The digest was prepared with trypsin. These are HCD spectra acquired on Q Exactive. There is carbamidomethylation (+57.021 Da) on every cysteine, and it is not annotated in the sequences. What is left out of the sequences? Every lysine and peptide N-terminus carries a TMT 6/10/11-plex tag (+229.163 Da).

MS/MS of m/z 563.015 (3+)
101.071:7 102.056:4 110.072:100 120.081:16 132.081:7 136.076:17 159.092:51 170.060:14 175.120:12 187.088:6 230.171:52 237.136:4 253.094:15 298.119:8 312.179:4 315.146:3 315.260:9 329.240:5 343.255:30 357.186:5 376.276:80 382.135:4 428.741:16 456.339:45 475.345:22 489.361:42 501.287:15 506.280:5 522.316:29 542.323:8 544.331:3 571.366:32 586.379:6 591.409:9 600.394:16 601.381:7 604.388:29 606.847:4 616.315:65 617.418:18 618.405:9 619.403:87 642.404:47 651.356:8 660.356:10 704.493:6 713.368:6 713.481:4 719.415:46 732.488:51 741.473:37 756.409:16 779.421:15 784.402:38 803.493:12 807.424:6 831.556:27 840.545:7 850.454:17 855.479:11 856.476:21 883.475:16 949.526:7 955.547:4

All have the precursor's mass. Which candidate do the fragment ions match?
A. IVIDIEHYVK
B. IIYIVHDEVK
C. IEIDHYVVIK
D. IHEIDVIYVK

Answer: B, IIYIVHDEVK.

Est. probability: 99%
Matched peaks: {"102.056": "Imm-E", "110.072": "Imm-H", "136.076": "Imm-Y", "230.171": "cleaved tag", "237.136": "internal VH", "253.094": "internal HD", "315.260": "a1", "343.255": "b1", "376.276": "y1", "382.135": "internal HDE", "428.741": "y5^2+", "456.339": "b2", "475.345": "y2", "542.323": "b7^2+", "586.379": "y3-H2O", "591.409": "a3", "604.388": "y3", "606.847": "b8^2+", "619.403": "b3", "704.493": "a4", "719.415": "y4", "732.488": "b4", "831.556": "b5", "856.476": "y5", "955.547": "y6"}
Probably co-isolated: ILDAVVAQEPLHR (3+), giving y1 175.120, y2 312.179, y4 522.316, b3 571.366, b4 642.404, y5 651.356, b5 741.473, y6 779.421, b6 840.545, y7 850.454, y8 949.526